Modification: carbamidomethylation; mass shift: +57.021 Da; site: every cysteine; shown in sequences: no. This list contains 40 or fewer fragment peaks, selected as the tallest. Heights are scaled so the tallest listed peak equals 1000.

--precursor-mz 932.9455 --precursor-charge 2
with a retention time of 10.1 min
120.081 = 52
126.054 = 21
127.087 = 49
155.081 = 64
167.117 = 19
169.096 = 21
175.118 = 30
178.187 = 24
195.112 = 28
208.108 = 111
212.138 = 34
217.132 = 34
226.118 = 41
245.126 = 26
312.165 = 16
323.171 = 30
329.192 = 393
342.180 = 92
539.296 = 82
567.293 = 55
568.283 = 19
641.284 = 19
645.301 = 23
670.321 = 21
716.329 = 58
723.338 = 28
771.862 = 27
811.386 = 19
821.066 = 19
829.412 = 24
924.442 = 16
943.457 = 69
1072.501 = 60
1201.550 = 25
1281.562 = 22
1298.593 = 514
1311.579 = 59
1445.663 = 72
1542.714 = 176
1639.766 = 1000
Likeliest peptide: GPAPPFPEENIASNDGPR (0.99)
Theoretical neutral mass: 1863.8751 Da
Share of listed intensity explained: 93%
Neutral mass: 1863.876 Da
Residues the ladder does not order: G1-P2, A12-D15, G16-P17
Marked peaks: y1 175.118 | y3 329.192 | y7 716.329 | y8 829.412 | y9 943.457 | y10 1072.501 | y11 1201.550 | y12 1298.593 | y13 1445.663 | y13(2+) 723.338 | y14 1542.714 | y14(2+) 771.862 | y15 1639.766 | b2 155.081 | b3 226.118 | b4 323.171 | b6 567.293 | y3-17 312.165 | y12-17 1281.562 | y12-17(2+) 641.284 | y15-18(2+) 811.386 | b3-18 208.108 | a2 127.087 | a6 539.296 | int. PP-28 167.117 | int. PA 169.096 | int. PP 195.112 | int. PF-28 217.132 | int. PF 245.126 | int. PPF 342.180 | F immonium 120.081

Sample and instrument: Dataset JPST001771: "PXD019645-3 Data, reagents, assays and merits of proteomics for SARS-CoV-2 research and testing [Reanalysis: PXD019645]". Proteins were proteolysed with trypsin. For these measurements the instrument was Orbitrap Fusion Lumos.